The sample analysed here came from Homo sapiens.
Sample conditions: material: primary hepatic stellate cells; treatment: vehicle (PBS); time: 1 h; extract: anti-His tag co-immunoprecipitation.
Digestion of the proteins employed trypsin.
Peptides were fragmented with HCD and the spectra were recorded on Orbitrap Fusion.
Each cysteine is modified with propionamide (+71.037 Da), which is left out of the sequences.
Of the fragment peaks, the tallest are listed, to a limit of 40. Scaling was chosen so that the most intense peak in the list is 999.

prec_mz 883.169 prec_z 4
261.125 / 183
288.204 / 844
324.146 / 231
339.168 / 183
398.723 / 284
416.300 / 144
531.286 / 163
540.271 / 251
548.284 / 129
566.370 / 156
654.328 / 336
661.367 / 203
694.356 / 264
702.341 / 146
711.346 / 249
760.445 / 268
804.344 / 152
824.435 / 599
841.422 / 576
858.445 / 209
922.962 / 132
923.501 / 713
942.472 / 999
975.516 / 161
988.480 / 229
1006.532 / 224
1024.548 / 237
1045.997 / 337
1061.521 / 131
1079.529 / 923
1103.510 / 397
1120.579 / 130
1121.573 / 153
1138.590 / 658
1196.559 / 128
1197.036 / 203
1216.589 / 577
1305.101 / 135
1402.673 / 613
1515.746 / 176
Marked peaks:
y2: 288.204
y4: 531.286
y5: 694.356
y6: 841.422
y7: 942.472
y8: 1079.529
y8^2+: 540.271
y9: 1216.589
y10: 1402.673
y11: 1515.746
y12^2+: 858.445
y13^2+: 922.962
y14^2+: 988.480
y15^2+: 1045.997
y16^2+: 1103.510
y17^2+: 1196.559
b2: 261.125
b8: 923.501
b9: 1024.548
b10: 1138.590
y5-NH3^2+: 339.168
y8-H2O: 1061.521
b9-H2O: 1006.532
b10-H2O: 1120.579
b10-NH3: 1121.573
b11-NH3^2+: 654.328
b12-H2O^2+: 711.346
int. WH: 324.146
Proposed peptide: YPIEHGIITNWDDMEK(+72.02)IWHHTFYNELR
Confidence: 0.75
Close rivals: anything else (confidence 0.25)